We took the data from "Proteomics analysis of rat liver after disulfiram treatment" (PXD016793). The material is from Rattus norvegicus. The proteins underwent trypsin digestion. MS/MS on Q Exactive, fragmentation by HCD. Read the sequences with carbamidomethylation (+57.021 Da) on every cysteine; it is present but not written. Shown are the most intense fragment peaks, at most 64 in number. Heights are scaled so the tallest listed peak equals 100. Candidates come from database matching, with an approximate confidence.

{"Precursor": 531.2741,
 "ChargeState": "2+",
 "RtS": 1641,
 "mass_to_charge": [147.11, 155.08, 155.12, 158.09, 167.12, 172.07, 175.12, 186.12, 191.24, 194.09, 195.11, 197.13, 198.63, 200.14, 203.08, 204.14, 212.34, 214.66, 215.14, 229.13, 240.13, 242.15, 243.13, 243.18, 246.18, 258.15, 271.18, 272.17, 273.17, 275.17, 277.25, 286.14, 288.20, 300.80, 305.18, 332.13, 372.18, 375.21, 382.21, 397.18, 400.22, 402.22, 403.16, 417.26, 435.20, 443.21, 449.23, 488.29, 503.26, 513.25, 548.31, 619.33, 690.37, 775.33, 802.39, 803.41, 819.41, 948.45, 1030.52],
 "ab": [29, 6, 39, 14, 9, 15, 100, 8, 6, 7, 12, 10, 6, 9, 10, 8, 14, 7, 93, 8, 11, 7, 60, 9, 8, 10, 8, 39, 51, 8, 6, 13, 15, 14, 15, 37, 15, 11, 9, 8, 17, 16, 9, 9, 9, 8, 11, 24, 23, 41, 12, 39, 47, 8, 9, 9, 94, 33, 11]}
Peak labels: y(1) 175.12; y(3) 417.26; y(4) 488.29; y(5) 619.33; y(6) 690.37; y(7) 819.41; y(8) 948.45; b(2) 243.13; b(3) 372.18; b(4) 443.21; y(1)-NH3 158.09; y(7)-NH3 802.39; a(2) 215.14; AM internal 203.08; EAM internal 332.13; EAMA internal 403.16
Putative peptide: LEEAMANKR [high, 99%]
Mods: none; Calculated monoisotopic mass: 1060.5335 Da; Intensity explained: 50%; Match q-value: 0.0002; Species: Rattus norvegicus; Precursor neutral mass: 1060.534 Da; Stretches of unproven order: N7-K8